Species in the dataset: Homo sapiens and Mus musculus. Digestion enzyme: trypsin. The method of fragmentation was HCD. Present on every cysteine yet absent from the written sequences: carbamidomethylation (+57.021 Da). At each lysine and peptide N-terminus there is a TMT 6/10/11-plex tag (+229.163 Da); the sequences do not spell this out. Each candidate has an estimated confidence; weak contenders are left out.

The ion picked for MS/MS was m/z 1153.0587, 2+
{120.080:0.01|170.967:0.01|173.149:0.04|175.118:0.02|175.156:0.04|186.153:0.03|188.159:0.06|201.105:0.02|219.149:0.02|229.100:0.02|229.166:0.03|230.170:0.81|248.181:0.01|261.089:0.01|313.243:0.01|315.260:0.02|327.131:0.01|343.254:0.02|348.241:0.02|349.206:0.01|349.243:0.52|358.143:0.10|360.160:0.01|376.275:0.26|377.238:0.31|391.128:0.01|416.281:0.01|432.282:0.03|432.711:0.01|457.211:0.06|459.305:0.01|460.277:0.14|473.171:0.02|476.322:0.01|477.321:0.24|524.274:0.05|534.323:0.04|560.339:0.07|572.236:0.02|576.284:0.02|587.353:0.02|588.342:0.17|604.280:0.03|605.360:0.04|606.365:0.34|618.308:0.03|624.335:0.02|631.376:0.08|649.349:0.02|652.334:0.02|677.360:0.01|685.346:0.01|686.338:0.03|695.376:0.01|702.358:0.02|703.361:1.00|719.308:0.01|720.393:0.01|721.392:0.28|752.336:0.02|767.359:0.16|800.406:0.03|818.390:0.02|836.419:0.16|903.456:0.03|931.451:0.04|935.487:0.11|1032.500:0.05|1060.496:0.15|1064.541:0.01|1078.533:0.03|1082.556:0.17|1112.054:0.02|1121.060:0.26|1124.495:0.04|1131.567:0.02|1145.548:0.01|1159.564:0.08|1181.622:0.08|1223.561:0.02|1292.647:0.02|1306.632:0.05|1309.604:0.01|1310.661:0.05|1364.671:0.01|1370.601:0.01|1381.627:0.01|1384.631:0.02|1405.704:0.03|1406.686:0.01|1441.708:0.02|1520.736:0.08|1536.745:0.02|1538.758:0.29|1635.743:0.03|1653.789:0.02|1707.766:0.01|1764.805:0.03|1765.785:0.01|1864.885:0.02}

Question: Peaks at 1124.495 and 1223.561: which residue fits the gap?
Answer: With a residue mass of 99.068, valine (V) matches the gap of 99.066.

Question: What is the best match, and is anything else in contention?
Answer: FM(ox)QDPMEVFVDDETK 0.99

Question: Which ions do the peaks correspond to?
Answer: 703.361 = b4-CH4SO; 230.170 = tag ion; 349.243 = a1; 606.365 = y3; 377.238 = b1; 1538.758 = y11; 721.392 = y4; 376.275 = y1; 1121.060 = precursor-CH4SO++; 477.321 = y2; 1082.556 = y7; 836.419 = y5; 767.359 = b4; 1060.496 = b7-CH4SO; 460.277 = b2-CH4SO; 935.487 = y6; 358.143 = internal PME; 1181.622 = y8; 1159.564 = b8-CH4SO; 1520.736 = y11-H2O; 457.211 = internal PMEV; 1310.661 = y9; 1306.632 = b9-CH4SO; 524.274 = b2; 931.451 = b6-CH4SO; 1124.495 = b7; 604.280 = internal PMEVF; 1405.704 = b10-CH4SO; 1764.805 = y13-NH3; 229.100 = internal PM; 652.334 = b3; 1653.789 = y12; 818.390 = y12-H2O++; 473.171 = internal DPME; 624.335 = a3; 1864.885 = y14-CH4SO; 1441.708 = y10; 201.105 = internal PM-CO; 1292.647 = y9-H2O; 1223.561 = b8; 360.160 = internal MEV; 120.080 = imm(F); 1064.541 = y7-H2O; 261.089 = internal ME; 391.128 = internal M(ox)QD

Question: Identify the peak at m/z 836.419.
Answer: Peak at m/z 836.419, assigned y5: the last 5 residues (DDETK), charge 1+.

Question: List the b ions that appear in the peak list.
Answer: b1, b2, b3, b4, b7 and b8.

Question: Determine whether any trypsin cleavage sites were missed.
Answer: Zero missed sites.

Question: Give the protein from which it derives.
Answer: ATP-dependent RNA helicase DDX39A (DDX39A, O00148, Homo sapiens), residues 241 to 255 (not unique: other genes encoding it, 1).